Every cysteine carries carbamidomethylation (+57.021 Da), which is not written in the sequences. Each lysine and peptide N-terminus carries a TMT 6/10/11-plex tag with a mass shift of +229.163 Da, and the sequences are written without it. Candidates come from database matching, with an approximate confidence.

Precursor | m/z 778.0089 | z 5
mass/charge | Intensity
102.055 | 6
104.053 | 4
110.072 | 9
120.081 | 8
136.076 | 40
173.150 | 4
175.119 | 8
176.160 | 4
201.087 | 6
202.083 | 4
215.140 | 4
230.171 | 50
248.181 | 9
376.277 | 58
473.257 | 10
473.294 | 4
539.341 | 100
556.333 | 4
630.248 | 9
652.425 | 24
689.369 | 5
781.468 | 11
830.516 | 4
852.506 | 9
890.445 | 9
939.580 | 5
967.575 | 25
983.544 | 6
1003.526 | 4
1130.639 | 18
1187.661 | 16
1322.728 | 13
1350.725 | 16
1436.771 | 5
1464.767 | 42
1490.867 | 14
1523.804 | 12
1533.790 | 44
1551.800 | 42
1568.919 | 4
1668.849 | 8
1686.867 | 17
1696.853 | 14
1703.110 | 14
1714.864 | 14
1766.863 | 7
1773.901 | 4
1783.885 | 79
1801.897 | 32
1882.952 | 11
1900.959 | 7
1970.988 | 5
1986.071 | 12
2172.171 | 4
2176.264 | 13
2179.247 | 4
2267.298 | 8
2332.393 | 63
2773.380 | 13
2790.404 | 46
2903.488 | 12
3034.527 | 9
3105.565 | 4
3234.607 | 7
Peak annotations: {"102.055": "imm E", "104.053": "imm M", "110.072": "imm H", "136.076": "imm Y", "201.087": "internal AE", "202.083": "internal NS", "230.171": "whole tag", "376.277": "y1", "473.257": "b2", "473.294": "internal DK", "539.341": "y2", "652.425": "y3", "689.369": "internal SEKD", "781.468": "y4", "830.516": "b3", "852.506": "y5", "939.580": "a4", "967.575": "b4", "983.544": "y6", "1130.639": "b5", "1187.661": "b6", "1322.728": "a7", "1350.725": "b7", "1436.771": "a8", "1464.767": "b8", "1523.804": "a9", "1533.790": "b9-18", "1551.800": "b9", "1568.919": "y9", "1686.867": "a10", "1696.853": "b10-18", "1714.864": "b10", "1773.901": "a11", "1783.885": "b11-18", "1801.897": "b11", "1882.952": "b12-18", "1900.959": "b12", "1970.988": "b13-17", "1986.071": "y13", "2172.171": "y15", "2773.380": "b18-17", "2790.404": "b18", "2903.488": "b19", "3034.527": "b20", "3105.565": "b21", "3234.607": "b22"}
ID: QDKHYGYNSYSVSNSEKDIMAEIYK (0.99)
Calculated mass: 3885.0066 Da; Matched intensity: 82%; Cleavages seen: 19 of 24; Protein match: Cathepsin B (CTSB, P07858); Precursor neutral mass: 3885.008 Da; Stretches of unproven order: Q1-D2, S13-E16, K17-D18

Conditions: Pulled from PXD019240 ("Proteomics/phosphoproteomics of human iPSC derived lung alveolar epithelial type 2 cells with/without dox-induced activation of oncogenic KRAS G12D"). Organism of origin: Homo sapiens. The sample: strain: iPSC line with NKX2-1 GFP and SFTPC tdTomato reporters; material: iPSC-derived alveolar epithelial type 2 cells; genotype: doxycycline-inducible KRAS G12D in AAVS1; extract: whole proteome; tmt mix: doxycycline vs vehicle. The digestion used trypsin. Measured on Q Exactive HF-X. Multiply charged fragments may be listed at their singly charged m/z, since the data were charge-deconvoluted.